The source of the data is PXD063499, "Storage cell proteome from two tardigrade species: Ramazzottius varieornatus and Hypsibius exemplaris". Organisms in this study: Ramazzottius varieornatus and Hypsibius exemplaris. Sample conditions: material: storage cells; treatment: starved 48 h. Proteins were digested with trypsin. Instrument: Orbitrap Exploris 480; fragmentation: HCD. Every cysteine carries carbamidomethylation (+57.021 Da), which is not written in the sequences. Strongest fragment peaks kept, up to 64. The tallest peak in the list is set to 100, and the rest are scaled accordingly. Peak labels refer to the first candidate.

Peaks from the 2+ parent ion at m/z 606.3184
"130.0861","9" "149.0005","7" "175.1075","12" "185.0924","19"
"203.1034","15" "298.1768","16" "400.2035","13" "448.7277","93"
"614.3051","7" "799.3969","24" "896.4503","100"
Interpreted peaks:
| m/z | ion |
|---|---|
| 130.0861 | y1-NH3 |
| 175.1075 | a2 |
| 185.0924 | b2-H2O |
| 203.1034 | b2 |
| 298.1768 | b3-H2O |
| 400.2035 | y7++ |
| 448.7277 | y8++ |
| 799.3969 | y7 |
| 896.4503 | y8 |
Interpretation: TTIPPNTPQDK [strong, 90%]
Calculated monoisotopic mass: 1210.6194 Da | Mass error: +2.4 ppm | Share of listed intensity explained: 95% | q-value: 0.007 | Protein match: Vitellogenin-6 (BV898_04117, A0A1W0X3L9) | Protein positions: 1703-1713 | Measured neutral mass: 1210.622 Da | Order not fixed by the main ion series: P5-K11